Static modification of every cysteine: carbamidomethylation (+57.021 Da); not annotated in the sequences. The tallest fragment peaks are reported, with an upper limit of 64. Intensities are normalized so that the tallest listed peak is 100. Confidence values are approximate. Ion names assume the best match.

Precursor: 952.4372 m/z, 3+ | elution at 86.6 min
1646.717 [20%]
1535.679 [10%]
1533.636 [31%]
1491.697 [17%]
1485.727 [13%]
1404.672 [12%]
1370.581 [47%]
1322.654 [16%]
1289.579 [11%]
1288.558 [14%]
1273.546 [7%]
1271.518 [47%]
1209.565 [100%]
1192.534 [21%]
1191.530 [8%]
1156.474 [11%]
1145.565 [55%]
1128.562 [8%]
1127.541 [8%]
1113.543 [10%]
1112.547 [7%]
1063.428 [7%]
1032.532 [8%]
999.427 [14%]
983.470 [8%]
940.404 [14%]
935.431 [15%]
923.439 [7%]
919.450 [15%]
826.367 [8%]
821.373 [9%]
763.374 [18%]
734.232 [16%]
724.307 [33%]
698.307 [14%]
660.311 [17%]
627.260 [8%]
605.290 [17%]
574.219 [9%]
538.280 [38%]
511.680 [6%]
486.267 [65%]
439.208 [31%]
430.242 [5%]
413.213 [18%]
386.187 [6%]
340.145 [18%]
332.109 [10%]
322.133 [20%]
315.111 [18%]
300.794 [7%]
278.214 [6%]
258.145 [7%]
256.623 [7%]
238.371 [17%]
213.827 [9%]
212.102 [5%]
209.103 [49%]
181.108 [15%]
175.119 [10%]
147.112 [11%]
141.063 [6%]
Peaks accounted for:
m/z 147.112: y1
m/z 181.108: a2
m/z 209.103: b2
m/z 212.102: int(PN)
m/z 258.145: y2-NH3
m/z 322.133: b3-H2O
m/z 332.109: int(TDD)
m/z 340.145: b3
m/z 439.208: b4
m/z 486.267: y4
m/z 538.280: b5
m/z 605.290: y10++
m/z 627.260: b11-H2O++
m/z 698.307: b6
m/z 724.307: int(PLNHM[Oxidation]D)
m/z 826.367: b7
m/z 935.431: y8-CH4SO
m/z 940.404: b8
m/z 999.427: y8
m/z 1145.565: y10-CH4SO
m/z 1156.474: b10
m/z 1192.534: y10-NH3
m/z 1209.565: y10
m/z 1271.518: b11
m/z 1322.654: y11
m/z 1370.581: b12
m/z 1485.727: y12
m/z 1533.636: b13
m/z 1646.717: b14
Best hit: HAMVVCQNTDDVYIPLNHM[Oxidation]DPNQK
Certainty: confident
Other possibilities: n/a
Modifications: oxidation on M19 | Molecular formula: C120H187N35O40S3 | Intensity explained: 69% | Protein match: 2-oxoadipate dehydrogenase complex component E1 (Dhtkd1, Q4KLP0) | Taxon: Rattus norvegicus | Precursor neutral mass: 2854.290 Da

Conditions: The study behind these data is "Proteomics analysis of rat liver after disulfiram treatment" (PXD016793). organism=Rattus norvegicus. Digestion protease: trypsin. Fragmentation: HCD; instrument: Q Exactive.